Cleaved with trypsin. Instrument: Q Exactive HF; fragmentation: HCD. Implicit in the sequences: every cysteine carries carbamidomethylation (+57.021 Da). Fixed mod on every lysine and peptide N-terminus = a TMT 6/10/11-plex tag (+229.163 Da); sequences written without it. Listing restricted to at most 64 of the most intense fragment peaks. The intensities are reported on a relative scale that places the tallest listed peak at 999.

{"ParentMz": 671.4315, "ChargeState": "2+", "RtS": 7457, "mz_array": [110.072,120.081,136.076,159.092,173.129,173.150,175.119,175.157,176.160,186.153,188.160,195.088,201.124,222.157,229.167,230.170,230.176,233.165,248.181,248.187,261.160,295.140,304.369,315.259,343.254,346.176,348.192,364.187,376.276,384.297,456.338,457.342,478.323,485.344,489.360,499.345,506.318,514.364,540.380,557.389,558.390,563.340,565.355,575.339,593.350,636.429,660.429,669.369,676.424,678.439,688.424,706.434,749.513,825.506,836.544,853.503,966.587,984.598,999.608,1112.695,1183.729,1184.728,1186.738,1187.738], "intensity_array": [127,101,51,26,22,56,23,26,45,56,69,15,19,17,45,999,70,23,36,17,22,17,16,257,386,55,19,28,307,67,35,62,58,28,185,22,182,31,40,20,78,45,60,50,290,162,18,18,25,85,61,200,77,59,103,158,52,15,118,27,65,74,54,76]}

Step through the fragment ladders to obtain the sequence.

With a charge of 2+, the precursor at m/z 671.4315 amounts to 1340.848 Da as a neutral molecule.

The y ions, taken from the C-terminus, build up from water plus a proton (19.018):
y1 376.276: +357.258 = K(+229.16)
y2 489.360: +113.084 = L/I
y3 636.429: +147.069 = F
y4 749.513: +113.084 = L/I
y5 836.544: +87.031 = S
y6 999.608: +163.064 = Y
Subtracting the last y ion from MH+: 342.25 = L/I with the terminal +229.16

b ladder, starting at 1.007 for a proton, read from the N-terminus:
b1 343.254: +342.247 = L/I with the terminal +229.16
b2 506.318: +163.064 = Y
b3 593.350: +87.032 = S
b4 706.434: +113.084 = L/I
b5 853.503: +147.069 = F
b6 966.587: +113.084 = L/I
Gap from the last b ion to MH+ - H2O: 357.26 = K(+229.16)

Match = LYSLFLK, mass (calc.) = 1340.847 Da. Caveat: nothing in these steps tells L from I.

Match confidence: fairly high
Other contenders: LYSIFIK (very low)
Annotation (top candidate):
120.081 Imm-F
136.076 Imm-Y
173.129 SL-CO internal
201.124 SL internal
230.170 whole tag
233.165 LF-CO internal
261.160 LF internal
315.259 a1
343.254 b1
346.176 YSL-H2O internal
348.192 SLF internal
364.187 YSL internal
376.276 y1
478.323 a2
489.360 y2
506.318 b2
565.355 a3
575.339 b3-H2O
593.350 b3
636.429 y3
678.439 a4
688.424 b4-H2O
706.434 b4
749.513 y4
825.506 a5
836.544 y5
853.503 b5
966.587 b6
999.608 y6